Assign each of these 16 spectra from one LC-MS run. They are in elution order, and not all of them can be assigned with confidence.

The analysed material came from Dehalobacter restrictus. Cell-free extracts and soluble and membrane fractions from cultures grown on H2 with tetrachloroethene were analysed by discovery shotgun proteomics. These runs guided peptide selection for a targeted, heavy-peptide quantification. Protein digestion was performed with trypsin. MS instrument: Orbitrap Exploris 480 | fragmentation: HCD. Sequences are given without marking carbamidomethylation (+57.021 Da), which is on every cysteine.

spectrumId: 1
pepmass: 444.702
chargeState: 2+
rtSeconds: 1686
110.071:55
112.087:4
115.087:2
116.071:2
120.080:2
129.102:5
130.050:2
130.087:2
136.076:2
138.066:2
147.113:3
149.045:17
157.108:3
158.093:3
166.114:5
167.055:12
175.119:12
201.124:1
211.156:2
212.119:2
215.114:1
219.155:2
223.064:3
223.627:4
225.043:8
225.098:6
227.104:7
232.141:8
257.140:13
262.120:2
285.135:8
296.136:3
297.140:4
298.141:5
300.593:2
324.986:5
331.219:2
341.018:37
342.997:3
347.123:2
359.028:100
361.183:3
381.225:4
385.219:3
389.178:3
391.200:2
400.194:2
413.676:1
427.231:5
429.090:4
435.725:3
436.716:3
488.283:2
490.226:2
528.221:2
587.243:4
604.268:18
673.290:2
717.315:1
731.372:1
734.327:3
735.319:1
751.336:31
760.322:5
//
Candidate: HFNEEGR
Confidence in the match: very high
What each peak is:
immonium H	110.07
immonium R-NH3	112.09
immonium F	120.08
y1-H2O	157.11
y1-NH3	158.09
y1	175.12
y2-NH3	215.11
y2	232.14
a2	257.14
b2	285.14
y3	361.18
y4	490.23
b4	528.22
y5-NH3	587.24
y5	604.27
y6	751.34

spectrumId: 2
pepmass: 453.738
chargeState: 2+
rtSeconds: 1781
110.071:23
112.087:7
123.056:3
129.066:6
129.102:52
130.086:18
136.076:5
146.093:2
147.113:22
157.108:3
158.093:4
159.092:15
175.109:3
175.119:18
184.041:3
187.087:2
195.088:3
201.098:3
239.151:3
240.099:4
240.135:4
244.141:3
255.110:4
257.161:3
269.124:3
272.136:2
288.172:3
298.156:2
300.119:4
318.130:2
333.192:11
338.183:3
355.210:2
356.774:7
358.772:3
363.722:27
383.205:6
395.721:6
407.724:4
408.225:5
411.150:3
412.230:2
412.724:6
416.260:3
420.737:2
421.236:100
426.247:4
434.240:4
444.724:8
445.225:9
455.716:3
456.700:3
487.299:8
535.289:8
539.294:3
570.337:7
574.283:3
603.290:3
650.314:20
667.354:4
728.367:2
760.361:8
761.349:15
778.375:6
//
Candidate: KQN(+0.98)TTWK
Confidence in the match: very high
What each peak is:
y1-H2O	129.10
y1-NH3	130.09
y1	147.11
immonium W	159.09
b2-H2O	239.15
b2-NH3	240.14
b2	257.16
internal N(+0.98)TT-H2O	300.12
internal N(+0.98)TT	318.13
y2	333.19
y3	434.24
precursor-NH3++	445.23
y4	535.29
b5	574.28
y5	650.31
b6	760.36
y6-NH3	761.35
y6	778.38

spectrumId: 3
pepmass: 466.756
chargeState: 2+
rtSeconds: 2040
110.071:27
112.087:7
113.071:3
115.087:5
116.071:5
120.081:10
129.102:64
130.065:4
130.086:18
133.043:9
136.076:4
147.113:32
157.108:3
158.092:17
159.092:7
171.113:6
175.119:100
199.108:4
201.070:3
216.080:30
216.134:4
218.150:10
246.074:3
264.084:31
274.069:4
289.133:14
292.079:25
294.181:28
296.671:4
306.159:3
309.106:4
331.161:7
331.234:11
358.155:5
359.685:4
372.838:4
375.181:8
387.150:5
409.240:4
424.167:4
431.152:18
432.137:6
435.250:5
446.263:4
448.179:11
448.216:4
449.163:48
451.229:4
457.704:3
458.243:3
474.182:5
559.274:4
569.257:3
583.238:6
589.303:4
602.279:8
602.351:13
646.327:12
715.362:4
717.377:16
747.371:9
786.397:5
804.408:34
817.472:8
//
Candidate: KSN(+0.98)GVDLAK
Confidence in the match: very high
What each peak is:
y1-H2O	129.10
y1-NH3	130.09
y1	147.11
b2-NH3	199.11
b2	216.13
y2	218.15
b3	331.16
y3	331.23
internal N(+0.98)GVD	387.15
y4	446.26
precursor-NH3++	458.24
b6	602.28
y6	602.35
b7	715.36
y7	717.38
b8	786.40
y8	804.41

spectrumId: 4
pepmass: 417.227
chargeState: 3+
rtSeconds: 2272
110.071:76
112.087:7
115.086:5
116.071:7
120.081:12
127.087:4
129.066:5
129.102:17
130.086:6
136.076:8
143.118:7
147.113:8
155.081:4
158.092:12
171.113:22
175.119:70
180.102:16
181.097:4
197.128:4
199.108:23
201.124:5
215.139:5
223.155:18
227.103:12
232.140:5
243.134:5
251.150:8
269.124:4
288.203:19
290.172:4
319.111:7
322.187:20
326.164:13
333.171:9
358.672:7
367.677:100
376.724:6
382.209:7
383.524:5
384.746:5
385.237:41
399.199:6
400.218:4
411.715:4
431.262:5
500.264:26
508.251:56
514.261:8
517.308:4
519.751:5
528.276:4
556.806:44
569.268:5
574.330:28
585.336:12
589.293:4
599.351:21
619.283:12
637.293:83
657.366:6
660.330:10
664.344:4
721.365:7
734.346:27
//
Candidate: HIERDPALE(+14.02)R
Confidence in the match: moderate
What each peak is:
immonium H	110.07
immonium R-NH3	112.09
y1-NH3	158.09
y1	175.12
a2	223.16
b2	251.15
b5++	326.16
y3	431.26
y8++	500.26
internal IERD	514.26
y9++	556.81
y5	599.35

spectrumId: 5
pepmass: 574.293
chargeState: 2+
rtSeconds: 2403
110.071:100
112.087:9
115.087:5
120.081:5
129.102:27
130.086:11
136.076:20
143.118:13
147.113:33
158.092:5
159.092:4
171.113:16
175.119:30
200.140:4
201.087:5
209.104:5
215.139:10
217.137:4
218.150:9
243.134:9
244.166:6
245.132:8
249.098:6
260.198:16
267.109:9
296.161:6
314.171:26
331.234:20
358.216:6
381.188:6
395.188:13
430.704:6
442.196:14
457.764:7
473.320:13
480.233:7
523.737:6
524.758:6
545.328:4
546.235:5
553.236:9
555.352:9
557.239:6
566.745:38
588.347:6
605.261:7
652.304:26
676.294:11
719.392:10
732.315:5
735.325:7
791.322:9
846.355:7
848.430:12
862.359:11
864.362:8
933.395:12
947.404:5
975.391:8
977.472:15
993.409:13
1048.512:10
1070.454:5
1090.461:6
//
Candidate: VAEEMDGLRK
Confidence in the match: very high
What each peak is:
immonium R-NH3	112.09
y1-H2O	129.10
y1-NH3	130.09
a2	143.12
y1	147.11
b2	171.11
y4	473.32
y8-H2O++	480.23
y9++	524.76
y5	588.35
y6	719.39
y7	848.43
y8	977.47
y9	1048.51

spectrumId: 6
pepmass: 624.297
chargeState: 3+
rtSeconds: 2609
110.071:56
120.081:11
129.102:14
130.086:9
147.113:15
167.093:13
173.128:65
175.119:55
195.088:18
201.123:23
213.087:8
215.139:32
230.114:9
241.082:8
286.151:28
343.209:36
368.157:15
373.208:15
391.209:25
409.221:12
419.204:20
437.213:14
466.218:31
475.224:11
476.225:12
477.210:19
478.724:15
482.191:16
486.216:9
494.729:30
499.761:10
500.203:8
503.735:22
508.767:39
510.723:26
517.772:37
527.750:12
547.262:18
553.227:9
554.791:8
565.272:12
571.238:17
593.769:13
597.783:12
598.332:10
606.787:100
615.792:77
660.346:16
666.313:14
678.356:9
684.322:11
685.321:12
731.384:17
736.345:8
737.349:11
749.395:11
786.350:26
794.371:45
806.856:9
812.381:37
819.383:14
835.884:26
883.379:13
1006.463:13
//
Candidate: SIVSDSIDHRDDASPEK
Confidence in the match: high
What each peak is:
immonium H	110.07
y1-H2O	129.10
y1-NH3	130.09
y1	147.11
a2	173.13
b2	201.12
y3	373.21
y9++	527.75
b10-NH3++	547.26
y12++	685.32
y14++	786.35
y15++	835.88

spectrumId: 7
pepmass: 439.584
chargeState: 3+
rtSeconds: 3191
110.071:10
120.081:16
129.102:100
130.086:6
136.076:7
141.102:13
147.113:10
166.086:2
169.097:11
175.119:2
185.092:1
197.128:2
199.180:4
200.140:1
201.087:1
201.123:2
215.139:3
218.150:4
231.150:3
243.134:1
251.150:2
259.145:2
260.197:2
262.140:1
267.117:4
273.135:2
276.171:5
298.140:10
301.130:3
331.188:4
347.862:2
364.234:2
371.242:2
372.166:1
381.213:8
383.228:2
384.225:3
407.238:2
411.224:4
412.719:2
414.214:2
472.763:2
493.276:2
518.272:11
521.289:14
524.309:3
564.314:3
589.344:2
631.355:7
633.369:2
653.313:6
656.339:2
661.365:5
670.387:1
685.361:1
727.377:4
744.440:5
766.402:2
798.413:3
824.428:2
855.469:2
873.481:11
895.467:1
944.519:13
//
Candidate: FKPAEILHYAK
Confidence in the match: very high
What each peak is:
immonium H	110.07
immonium F	120.08
y1-H2O	129.10
y1-NH3	130.09
immonium Y	136.08
y1	147.11
y2-H2O	200.14
y2-NH3	201.12
y2	218.15
b2-NH3	259.15
b2	276.17
internal PAE	298.14
y9+++	347.86
internal ILH	364.23
internal HYA	372.17
y3	381.21
internal PAEI	411.22
internal LHY	414.21
y8++	472.76
internal EILH	493.28
y4	518.27
y9++	521.29
internal PAEIL	524.31
y5	631.36
internal PAEILH	661.37
y6	744.44
y7-H2O	855.47
y7	873.48
y8	944.52

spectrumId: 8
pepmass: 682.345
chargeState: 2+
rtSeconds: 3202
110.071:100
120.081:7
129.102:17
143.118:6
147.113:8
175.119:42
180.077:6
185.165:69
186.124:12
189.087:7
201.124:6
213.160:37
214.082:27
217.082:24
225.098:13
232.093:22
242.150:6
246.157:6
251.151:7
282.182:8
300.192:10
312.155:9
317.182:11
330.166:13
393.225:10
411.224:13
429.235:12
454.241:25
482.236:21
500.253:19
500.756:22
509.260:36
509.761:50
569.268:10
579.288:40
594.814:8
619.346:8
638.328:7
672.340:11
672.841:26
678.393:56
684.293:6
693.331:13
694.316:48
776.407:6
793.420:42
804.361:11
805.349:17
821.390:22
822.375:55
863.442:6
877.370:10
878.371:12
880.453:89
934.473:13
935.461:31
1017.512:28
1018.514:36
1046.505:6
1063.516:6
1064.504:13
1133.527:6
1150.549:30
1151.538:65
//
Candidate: VLSEIQN(+0.98)GEFAR
Confidence in the match: very high
What each peak is:
immonium F	120.08
y1	175.12
a2	185.17
b2	213.16
y2	246.16
b3-H2O	282.18
b3	300.19
internal LSE-H2O	312.16
internal LSE	330.17
y3	393.23
b4-H2O	411.22
b4	429.24
y5	579.29
y6	694.32
y7-H2O	804.36
y7-NH3	805.35
y7	822.38
y8	935.46
y9	1064.50
y10-H2O	1133.53
y10	1151.54

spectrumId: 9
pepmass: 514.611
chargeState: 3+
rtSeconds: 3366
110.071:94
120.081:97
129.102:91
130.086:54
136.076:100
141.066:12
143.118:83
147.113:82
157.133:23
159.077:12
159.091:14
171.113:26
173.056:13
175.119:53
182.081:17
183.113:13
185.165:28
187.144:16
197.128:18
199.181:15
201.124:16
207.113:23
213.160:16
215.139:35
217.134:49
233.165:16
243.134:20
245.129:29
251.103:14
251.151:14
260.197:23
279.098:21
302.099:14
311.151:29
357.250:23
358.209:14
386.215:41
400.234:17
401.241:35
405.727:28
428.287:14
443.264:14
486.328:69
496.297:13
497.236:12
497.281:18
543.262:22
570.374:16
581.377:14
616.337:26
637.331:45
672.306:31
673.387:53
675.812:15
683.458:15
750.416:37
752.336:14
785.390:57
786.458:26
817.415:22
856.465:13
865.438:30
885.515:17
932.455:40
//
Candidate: GDEIEIVGLSEKPR
Confidence in the match: moderate
What each peak is:
b2	173.06
y1	175.12
b3	302.10
y8++	443.26
y5	616.34
y7	786.46
y8	885.52

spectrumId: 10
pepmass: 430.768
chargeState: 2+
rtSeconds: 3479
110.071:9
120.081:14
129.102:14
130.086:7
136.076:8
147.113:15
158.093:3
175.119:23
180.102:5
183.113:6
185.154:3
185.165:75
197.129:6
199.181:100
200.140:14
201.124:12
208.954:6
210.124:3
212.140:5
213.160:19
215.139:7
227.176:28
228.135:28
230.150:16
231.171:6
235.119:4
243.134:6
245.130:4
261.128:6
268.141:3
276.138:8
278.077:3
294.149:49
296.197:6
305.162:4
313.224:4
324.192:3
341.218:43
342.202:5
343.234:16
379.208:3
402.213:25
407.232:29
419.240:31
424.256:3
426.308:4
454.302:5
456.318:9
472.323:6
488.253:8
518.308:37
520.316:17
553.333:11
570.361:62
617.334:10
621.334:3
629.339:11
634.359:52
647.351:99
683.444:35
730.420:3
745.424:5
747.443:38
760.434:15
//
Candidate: ILNLLM(+15.99)K
Confidence in the match: very high
What each peak is:
y1-H2O	129.10
y1-NH3	130.09
y1	147.11
a2	199.18
b2	227.18
y2-CH4SO	230.15
y2-H2O	276.14
y2	294.15
a3	313.22
b3-NH3	324.19
b3	341.22
y3-CH4SO	343.23
y3	407.23
a4	426.31
b4	454.30
y4-CH4SO	456.32
internal NLLM(+15.99)	488.25
y4	520.32
y5-CH4SO	570.36
y5-NH3	617.33
y5	634.36
y6-CH4SO	683.44
y6-NH3	730.42
y6	747.44

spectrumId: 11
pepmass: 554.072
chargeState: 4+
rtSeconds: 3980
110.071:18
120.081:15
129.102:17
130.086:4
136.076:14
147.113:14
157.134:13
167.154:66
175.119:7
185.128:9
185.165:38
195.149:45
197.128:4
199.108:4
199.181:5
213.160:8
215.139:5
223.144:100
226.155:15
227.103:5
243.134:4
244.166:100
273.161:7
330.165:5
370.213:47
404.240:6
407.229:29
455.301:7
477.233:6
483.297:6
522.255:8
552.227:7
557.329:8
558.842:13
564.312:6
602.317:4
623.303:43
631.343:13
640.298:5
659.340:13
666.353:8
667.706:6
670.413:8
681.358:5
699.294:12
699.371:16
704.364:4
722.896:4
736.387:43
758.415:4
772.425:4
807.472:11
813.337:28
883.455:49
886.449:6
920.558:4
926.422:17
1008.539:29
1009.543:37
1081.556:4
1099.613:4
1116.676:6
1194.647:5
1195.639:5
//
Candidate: VILESMVVPEPVIHIAIEPK
Confidence in the match: moderate
What each peak is:
immonium H	110.07
y1-H2O	129.10
y1-NH3	130.09
y1	147.11
a2	185.17
b2-H2O	195.15
b2	213.16
y2-H2O	226.16
y2	244.17
internal LES	330.17
y7++	404.24
y5	557.33
y10++	558.84
y18+++	667.71
y6	670.41
b7	772.43
y7	807.47
y8	920.56
y10	1116.68
b11	1194.65

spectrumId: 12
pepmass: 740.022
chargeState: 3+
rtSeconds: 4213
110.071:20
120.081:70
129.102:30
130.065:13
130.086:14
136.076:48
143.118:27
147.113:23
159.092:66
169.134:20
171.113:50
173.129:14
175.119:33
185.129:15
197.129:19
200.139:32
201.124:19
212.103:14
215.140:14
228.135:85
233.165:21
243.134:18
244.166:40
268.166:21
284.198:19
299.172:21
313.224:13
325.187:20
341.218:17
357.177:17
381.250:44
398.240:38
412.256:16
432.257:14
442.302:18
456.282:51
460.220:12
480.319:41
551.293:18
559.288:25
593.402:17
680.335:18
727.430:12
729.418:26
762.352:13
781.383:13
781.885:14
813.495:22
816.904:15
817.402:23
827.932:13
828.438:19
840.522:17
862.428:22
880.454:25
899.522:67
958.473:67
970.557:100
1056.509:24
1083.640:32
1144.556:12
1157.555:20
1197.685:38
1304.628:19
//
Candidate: PGGTFVLNCQWPVEELDEK
Confidence in the match: high
What each peak is:
immonium F	120.08
y1-H2O	129.10
y1-NH3	130.09
y1	147.11
immonium W	159.09
b3	212.10
b5	460.22
b6	559.29
y6	762.35
y8	958.47
y9	1144.56

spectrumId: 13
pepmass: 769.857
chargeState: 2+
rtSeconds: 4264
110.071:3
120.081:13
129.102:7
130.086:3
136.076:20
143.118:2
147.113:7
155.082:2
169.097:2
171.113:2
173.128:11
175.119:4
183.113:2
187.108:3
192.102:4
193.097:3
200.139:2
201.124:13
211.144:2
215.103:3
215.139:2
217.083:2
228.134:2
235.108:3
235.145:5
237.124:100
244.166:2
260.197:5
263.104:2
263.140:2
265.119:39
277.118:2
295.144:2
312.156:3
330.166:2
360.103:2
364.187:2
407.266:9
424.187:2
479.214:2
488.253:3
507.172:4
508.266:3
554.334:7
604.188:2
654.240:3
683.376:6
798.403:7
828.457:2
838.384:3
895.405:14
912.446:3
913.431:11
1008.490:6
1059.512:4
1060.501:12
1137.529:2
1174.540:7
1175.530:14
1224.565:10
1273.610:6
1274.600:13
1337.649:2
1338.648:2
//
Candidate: TYVDFN(+0.98)DEFFLK
Confidence in the match: very high
What each peak is:
immonium F	120.08
y1-H2O	129.10
y1-NH3	130.09
immonium Y	136.08
y1	147.11
internal VD-CO	187.11
internal VD	215.10
internal DF-CO	235.11
internal YV-CO	235.15
a2	237.12
y2	260.20
internal DF	263.10
internal YV	263.14
b2	265.12
internal EF	277.12
internal FF	295.14
internal N(+0.98)DE	360.10
b3	364.19
y3	407.27
internal EFF	424.19
b4	479.21
internal FN(+0.98)DE	507.17
y4	554.33
y5	683.38
y6	798.40
y7	913.43
y8	1060.50
y9	1175.53
y10	1274.60

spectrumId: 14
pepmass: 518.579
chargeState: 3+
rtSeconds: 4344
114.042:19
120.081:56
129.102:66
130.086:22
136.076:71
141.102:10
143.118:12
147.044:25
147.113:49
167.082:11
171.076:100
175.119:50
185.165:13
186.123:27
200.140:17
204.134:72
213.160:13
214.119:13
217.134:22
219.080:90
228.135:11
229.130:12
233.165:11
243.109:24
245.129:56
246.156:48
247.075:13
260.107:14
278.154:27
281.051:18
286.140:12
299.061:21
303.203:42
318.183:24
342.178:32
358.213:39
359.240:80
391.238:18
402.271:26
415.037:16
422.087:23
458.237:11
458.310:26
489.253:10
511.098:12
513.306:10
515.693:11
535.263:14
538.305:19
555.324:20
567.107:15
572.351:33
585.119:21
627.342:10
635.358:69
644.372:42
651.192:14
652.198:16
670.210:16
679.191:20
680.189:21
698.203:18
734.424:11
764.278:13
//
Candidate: DMGVEILVNQVVGK + an iron(III) ion in place of three protons (+52.911 Da) (site open)
Confidence in the match: high
What each peak is:
y1-H2O	129.10
y1-NH3	130.09
y1	147.11
y2-H2O	186.12
y2	204.13
a2	219.08
b2	247.08
y3	303.20
internal VNQ	342.18
y4	402.27
y5-NH3	513.31
b5-H2O	567.11
b5	585.12
y6-NH3	627.34
y6	644.37
a6	670.21
b6-H2O	680.19
b6	698.20

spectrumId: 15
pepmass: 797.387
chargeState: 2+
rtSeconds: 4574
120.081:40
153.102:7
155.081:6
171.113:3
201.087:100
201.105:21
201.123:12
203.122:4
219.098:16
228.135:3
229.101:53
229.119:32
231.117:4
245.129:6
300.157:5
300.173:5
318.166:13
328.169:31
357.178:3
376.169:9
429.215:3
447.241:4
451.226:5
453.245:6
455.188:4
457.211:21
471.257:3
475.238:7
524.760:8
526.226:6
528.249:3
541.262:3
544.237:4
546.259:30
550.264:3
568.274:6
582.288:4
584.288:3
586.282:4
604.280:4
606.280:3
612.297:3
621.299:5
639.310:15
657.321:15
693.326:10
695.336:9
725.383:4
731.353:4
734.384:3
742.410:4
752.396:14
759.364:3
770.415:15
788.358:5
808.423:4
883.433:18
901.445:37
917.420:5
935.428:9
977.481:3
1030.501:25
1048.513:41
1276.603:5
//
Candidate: LGEGTGAALMFPMVEA
Confidence in the match: very high
What each peak is:
immonium F	120.08
b2-H2O	153.10
b2	171.11
y2-H2O	201.09
internal PM-CO	201.11
internal VE-CO	201.12
internal MV-CO	203.12
y2	219.10
internal PM	229.10
internal VE	229.12
internal MV	231.12
internal FP	245.13
b3	300.16
y3	318.17
internal PMV	328.17
b4	357.18
internal MFP	376.17
internal PMVE	457.21
internal FPMV	475.24
y5-H2O	528.25
y5	546.26
b7-H2O	568.27
b7	586.28
b8-H2O	639.31
b8	657.32
y6	693.33
b9-H2O	752.40
b10-H2O	883.43
b10	901.45
b11-H2O	1030.50
b11	1048.51
b13	1276.60

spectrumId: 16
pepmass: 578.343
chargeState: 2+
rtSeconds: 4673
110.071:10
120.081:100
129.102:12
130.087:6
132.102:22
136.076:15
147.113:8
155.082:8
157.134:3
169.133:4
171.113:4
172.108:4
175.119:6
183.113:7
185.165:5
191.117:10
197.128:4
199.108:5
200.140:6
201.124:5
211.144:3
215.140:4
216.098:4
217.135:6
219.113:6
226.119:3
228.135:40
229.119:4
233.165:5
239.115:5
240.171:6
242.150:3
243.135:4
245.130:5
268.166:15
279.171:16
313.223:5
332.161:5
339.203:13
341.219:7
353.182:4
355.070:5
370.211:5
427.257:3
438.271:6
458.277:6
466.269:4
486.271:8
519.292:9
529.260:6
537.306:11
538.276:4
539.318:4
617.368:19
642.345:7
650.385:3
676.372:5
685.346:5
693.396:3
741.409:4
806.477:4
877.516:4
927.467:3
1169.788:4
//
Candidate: AGVLPTPGIAFL
Confidence in the match: very high
What each peak is:
immonium F	120.08
y1	132.10
internal PG	155.08
internal GI	171.11
internal AF-CO	191.12
internal PT	199.11
a3	200.14
internal LP	211.14
internal AF	219.11
b3	228.14
internal GIA	242.15
internal PGI	268.17
y2	279.17
a4	313.22
internal PGIA	339.20
b4	341.22
internal PTPG	353.18
b5	438.27
internal PTPGI	466.27
internal PGIAF	486.27
internal PTPGIA	537.31
b6	539.32
y6	617.37
b8	693.40
b9	806.48
b10	877.52